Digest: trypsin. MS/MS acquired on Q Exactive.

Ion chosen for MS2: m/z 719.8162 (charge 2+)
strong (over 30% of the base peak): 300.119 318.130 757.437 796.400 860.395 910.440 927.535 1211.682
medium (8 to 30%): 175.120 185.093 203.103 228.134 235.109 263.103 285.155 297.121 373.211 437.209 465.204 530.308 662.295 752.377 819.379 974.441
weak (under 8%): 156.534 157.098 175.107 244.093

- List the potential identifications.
  TTDFNPTPM[Oxidation]NER
P(correct): 0.99

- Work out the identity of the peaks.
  {"175.120": "y1", "662.295": "y5", "860.395": "y7", "974.441": "y8", "203.103": "b2", "318.130": "b3", "465.204": "b4", "796.400": "y7-CH4SO", "910.440": "y8-CH4SO", "185.093": "b2-H2O", "300.119": "b3-H2O", "175.107": "a2", "235.109": "internal DF-CO", "244.093": "internal NE", "263.103": "internal DF"}

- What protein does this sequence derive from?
  Membrane insertase YidC/Oxa/ALB C-terminal domain-containing protein (THAPSDRAFT_22546, B8C1R9, Thalassiosira pseudonana), residues 376 to 387.

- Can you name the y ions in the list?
  y1, y5, y7 and y8.

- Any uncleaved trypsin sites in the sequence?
  Missed sites: 0.